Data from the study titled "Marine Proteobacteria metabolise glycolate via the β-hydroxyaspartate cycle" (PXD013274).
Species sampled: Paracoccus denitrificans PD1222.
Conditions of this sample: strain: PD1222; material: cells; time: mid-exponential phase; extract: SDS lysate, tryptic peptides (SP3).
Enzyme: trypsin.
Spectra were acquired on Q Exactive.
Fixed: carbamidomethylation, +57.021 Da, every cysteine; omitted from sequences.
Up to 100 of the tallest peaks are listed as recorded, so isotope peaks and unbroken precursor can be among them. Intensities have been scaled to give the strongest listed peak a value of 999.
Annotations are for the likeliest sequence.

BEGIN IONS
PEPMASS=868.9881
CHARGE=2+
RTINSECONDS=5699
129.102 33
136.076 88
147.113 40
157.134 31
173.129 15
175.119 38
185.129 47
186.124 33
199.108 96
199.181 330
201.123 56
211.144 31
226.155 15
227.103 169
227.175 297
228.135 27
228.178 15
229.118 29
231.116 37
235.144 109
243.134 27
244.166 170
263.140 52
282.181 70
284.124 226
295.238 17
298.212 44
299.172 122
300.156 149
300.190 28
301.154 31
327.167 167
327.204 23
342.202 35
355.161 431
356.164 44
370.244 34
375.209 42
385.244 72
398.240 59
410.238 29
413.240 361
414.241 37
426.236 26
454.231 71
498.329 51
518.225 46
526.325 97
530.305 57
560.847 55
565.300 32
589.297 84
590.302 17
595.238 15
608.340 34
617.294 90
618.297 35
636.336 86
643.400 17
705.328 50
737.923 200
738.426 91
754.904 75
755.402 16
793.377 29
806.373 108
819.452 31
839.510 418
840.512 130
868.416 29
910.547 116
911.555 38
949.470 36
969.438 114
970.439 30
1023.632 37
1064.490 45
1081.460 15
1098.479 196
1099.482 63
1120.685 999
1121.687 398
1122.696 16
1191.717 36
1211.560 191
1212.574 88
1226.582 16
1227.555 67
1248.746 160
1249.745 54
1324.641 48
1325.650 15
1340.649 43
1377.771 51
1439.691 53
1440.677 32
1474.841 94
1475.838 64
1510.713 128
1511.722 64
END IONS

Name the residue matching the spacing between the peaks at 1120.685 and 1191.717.
The residue mass of alanine (A) is 71.037, which matches the gap of 71.032.

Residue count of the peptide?
Residue count: 17.

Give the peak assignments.
175.119 y1 +R, 530.305 y5, 839.510 y8 +PVI, 910.547 y9 +A, 1023.632 y10 +L, 1120.685 y11 +P, 560.847 y11(2+), 1191.717 y12 +A, 1248.746 y13 +G, 1474.841 y15 +PE, 737.923 y15(2+), 819.452 y16(2+) +Y, 263.140 b2 +VY, 617.294 b6, 235.144 a2, 589.297 a6, 282.181 int APL, 284.124 int PEG, 299.172 int NIA, 355.161 int PEGA, 398.240 int IGNI, 565.300 int PEGAPL, 136.076 imm Y, 356.164 int PEGA 13C, 590.302 a6 13C, 618.297 b6 13C, 738.426 y15(2+) 13C, 840.512 y8 13C, 911.555 y9 13C, 1121.687 y11 13C, 1122.696 y11 13C2, 1249.745 y13 13C, 1475.838 y15 13C

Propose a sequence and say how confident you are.
* VYPEGAPLAPVIGNIAR: 0.99
Another precursor seems to contribute: IIADIIEYTSNEMPK, charge 2, m/z 868.94; its peaks: 147.113 y1, 227.175 b2, 244.166 y2, 298.212 b3, 375.209 y3, 413.240 b4, 526.325 b5, 705.328 y6, 806.373 y7, 969.438 y8, 1098.479 y9, 1211.560 y10, 1324.641 y11, 1510.713 y13